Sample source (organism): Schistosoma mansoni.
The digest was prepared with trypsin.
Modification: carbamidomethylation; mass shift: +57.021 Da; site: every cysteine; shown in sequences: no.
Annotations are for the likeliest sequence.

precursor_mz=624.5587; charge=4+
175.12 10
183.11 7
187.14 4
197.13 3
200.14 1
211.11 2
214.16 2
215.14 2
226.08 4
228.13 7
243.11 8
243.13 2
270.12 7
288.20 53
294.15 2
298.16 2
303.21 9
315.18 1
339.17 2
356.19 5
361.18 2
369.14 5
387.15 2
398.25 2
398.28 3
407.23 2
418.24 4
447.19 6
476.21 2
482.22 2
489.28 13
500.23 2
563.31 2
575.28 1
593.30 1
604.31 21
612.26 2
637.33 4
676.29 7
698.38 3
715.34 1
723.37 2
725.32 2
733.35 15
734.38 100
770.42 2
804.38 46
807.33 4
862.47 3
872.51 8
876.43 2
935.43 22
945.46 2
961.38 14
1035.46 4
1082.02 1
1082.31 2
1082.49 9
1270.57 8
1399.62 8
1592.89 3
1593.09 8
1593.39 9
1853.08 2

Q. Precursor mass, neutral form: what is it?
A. That works out to 2494.206 Da: (m/z − 1.00728) × 4.

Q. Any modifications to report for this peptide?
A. No, none.

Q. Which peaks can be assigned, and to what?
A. y2 +RK (303.21), y3 +D (418.24), y4 +A (489.28), y5 +D (604.31), y6 +E (733.35), y7 +A (804.38), y8 +M (935.43), y9 +F (1082.49), y11 +ST (1270.57), y12 +E (1399.62), b2 +IN (228.13), b3 +Q (356.19), y5-NH3^2+ (294.15), y6-H2O (715.34), b2-NH3 (211.11), b3-NH3 (339.17), a2 (200.14), EEQ-H2O internal (369.14), EEQ internal (387.15), QLEE internal (500.23)

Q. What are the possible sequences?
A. INQLEEQLKESTFMAEDADRK (confidence 99%)